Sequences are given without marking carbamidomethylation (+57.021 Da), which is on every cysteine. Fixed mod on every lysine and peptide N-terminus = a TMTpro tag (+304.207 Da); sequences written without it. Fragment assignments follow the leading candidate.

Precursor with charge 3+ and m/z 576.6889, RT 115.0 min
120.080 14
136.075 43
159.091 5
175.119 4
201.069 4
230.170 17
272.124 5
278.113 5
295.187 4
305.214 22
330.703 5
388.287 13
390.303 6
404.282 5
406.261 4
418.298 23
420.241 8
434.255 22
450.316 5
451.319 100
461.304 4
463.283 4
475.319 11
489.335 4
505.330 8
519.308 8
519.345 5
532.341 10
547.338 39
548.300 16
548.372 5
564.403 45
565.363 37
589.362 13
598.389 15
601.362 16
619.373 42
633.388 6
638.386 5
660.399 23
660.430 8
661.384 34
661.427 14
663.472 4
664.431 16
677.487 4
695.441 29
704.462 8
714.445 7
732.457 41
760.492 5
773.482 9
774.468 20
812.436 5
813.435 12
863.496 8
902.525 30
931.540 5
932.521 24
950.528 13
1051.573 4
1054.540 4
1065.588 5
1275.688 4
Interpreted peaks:
Y immonium: 136.075
whole tag: 305.214
a1: 390.303
b1: 418.298
y1: 451.319
b2: 475.319
y2: 564.403
b3: 589.362
b4: 660.399
y3: 663.472
b5: 773.482
b6: 902.525
b7: 1065.588
Putative peptide: IGNALEYVLK, confident, 99%
Modifications: only the fixed ones | Chemical formula: C68[13C]14H136N14[15N]4O21 | Theoretical neutral mass: 1727.0479 Da | Precursor mass error: -1.7 ppm | Intensity explained: 35% | Bonds covered: 9 of 9 | Protein's organism: Mus musculus | Measured neutral mass: 1727.045 Da | Residues the ladder does not order: none

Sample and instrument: Source organism: Mus musculus. Conditions of this sample: material: chondrocytes; extract: total protein (unenriched); fraction: 05. Protease: trypsin. Instrument used: Orbitrap Fusion Lumos.